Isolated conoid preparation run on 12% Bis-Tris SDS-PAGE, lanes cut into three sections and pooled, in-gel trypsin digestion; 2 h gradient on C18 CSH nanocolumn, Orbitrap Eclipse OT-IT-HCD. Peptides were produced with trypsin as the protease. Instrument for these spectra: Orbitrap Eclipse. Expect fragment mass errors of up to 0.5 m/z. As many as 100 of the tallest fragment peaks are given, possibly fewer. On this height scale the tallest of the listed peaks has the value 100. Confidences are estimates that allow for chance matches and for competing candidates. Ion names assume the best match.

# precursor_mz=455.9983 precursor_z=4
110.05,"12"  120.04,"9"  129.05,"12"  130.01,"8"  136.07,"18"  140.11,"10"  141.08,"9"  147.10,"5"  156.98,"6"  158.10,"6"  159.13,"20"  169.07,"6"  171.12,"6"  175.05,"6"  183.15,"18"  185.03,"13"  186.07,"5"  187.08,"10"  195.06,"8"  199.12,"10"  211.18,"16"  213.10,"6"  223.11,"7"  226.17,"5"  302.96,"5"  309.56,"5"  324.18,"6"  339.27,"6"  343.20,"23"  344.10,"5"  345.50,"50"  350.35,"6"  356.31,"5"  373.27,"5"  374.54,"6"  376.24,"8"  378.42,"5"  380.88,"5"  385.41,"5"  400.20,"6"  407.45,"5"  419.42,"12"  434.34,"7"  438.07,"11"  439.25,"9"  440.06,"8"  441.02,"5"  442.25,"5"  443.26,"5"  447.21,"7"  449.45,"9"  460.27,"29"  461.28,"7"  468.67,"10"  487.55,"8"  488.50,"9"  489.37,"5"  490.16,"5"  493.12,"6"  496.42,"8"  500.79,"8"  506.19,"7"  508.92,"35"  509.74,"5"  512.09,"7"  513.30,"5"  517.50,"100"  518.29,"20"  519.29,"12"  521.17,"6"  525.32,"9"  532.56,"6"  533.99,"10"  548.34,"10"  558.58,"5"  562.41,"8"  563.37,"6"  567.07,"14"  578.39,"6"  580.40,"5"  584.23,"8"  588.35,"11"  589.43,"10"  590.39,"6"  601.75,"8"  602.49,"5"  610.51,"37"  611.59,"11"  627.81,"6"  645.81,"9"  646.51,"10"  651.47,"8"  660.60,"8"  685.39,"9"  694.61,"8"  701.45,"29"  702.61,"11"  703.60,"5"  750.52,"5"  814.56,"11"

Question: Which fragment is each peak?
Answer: y1 +R (175.05); y4 +PRP (525.32); y7++ +VGR (419.42); y8++ +V (468.67); y9++ +P (517.50); y9+++ (345.50); y10++ +V (567.07); y11++ +S (610.51); y12++ +A (645.81)

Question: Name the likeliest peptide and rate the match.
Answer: ETGENASVPVVGRPRPR
Estimated probability: 99%

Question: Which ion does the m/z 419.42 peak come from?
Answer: The identity of the m/z 419.42 peak is y7++: the last 7 residues (VGRPRPR), charge 2+.

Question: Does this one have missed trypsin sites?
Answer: No missed cleavages.

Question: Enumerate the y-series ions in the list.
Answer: y1, y4, y7, y8, y9, y10, y11 and y12.